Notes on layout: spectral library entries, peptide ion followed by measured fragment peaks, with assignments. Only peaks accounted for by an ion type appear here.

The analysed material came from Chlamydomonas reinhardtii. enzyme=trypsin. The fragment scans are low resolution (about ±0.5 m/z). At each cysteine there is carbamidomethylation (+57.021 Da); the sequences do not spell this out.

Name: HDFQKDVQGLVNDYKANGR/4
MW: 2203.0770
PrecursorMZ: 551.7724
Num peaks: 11
253.12 111 b2
354.85 948 y6(2+)
417.23 630 y4
418.28 126 y4 isotope
545.24 274 y5
604.02 521 y11(2+)
651.59 431 y17(3+)
689.95 533 y18(3+)
717.54 99 y13(2+)
749.04 999 b13(2+)
775.03 130 y14(2+)
Confidence: very strong, 99%